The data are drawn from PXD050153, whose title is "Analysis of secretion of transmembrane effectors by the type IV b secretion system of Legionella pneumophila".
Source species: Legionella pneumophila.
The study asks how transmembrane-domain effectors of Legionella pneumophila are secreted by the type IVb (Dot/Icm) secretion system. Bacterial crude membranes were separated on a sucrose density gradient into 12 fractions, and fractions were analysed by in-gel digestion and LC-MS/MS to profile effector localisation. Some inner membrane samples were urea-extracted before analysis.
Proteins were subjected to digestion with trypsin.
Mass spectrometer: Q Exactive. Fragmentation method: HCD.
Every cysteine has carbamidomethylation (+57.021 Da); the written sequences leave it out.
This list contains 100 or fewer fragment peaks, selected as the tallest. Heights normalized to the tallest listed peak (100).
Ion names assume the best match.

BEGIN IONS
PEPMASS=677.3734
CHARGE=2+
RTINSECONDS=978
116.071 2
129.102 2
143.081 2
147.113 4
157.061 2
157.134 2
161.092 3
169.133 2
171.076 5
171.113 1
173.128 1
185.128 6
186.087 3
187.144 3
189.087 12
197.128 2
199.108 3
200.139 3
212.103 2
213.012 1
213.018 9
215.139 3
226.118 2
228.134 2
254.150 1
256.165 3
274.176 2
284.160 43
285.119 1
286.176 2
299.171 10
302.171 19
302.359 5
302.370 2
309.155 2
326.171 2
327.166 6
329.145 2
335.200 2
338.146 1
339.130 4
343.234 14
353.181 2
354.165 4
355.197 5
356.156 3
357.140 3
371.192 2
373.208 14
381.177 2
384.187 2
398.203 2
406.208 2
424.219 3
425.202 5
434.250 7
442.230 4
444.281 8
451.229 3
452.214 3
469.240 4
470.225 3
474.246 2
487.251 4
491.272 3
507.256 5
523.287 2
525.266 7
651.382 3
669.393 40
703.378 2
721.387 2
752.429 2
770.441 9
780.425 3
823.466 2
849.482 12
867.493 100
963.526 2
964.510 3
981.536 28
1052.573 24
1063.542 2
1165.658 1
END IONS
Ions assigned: y1-H2O at 129.10, y1 at 147.11, IA-CO internal at 157.13, a2 at 161.09, PV-CO internal at 169.13, b2-H2O at 171.08, PT-CO internal at 171.11, IA internal at 185.13, AN internal at 186.09, TI-CO internal at 187.14, b2 at 189.09, PV internal at 197.13, PT internal at 199.11, NP internal at 212.10, TI internal at 215.14, PQ internal at 226.12, a3 at 274.18, b3-H2O at 284.16, TIA internal at 286.18, IAN internal at 299.17, b3 at 302.17, TPQ-H2O internal at 309.16, TPQ internal at 327.17, y6++ at 335.20, y3 at 343.23, b4-H2O at 355.20, b4 at 373.21, ANPT internal at 384.19, PTPQ internal at 424.22, y8++ at 434.25, y4 at 444.28, b5-H2O at 469.24, b5-NH3 at 470.23, b5 at 487.25, y9++ at 491.27, PQTPV internal at 523.29, PTPQT internal at 525.27, y6-H2O at 651.38, y6 at 669.39, y7-H2O at 752.43, y7 at 770.44, y8-H2O at 849.48, y8 at 867.49, y9-H2O at 963.53, y9-NH3 at 964.51, y9 at 981.54, y10 at 1052.57, y11 at 1165.66
Suggested sequence: STIANPTPQTPVK - confident
Matched intensity: 82%
Order taken from the database: S1-T2, P8-Q9, P11-V12